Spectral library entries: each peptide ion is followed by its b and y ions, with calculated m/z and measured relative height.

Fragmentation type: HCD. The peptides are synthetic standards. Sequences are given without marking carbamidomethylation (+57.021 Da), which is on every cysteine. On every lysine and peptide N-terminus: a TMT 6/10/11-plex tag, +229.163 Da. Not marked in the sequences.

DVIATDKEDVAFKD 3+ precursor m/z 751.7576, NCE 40
134.04 4 y1+
345.20 100 b1+
444.27 68 b2+
491.30 20 y2+
557.35 52 b3+
601.36 7 b7++
628.39 28 b4+
638.37 20 y3+
665.88 4 b8++
705.41 41 y8++
709.41 35 y4+
723.40 73 b9++
729.43 13 b5+
762.92 5 y9++
772.93 12 b10++
808.48 49 y5+
813.44 6 y10++
844.46 32 b6+
848.96 8 y11++
905.50 8 y12++
923.50 14 y6+
955.04 5 y13++
1052.55 6 y7+

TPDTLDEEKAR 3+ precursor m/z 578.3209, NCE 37
175.12 19 y1+
246.16 3 y2+
302.21 12 y3++
331.22 40 b1+
366.73 15 y4++
431.25 85 y5++
488.77 5 y6++
543.30 47 b3+
545.31 4 y7++
595.83 62 y8++
603.41 5 y3+
644.35 33 b4+
653.35 6 y9++
701.87 100 y10++
732.46 4 y4+
744.40 12 b9++
757.43 7 b5+
779.92 15 b10++
861.50 5 y5+
872.46 40 b6+
976.53 12 y6+
1001.50 6 b7+
1089.61 3 y7+
1130.54 4 b8+
1190.66 4 y8+
1305.68 3 y9+
1402.74 7 y10+

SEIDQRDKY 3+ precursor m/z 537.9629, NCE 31
182.08 2 y1+
446.24 5 b2+
469.77 100 y5++
537.27 4 b7++
539.34 4 y2+
559.33 3 b3+
583.82 2 y7++
654.37 3 y3+
674.36 65 b4+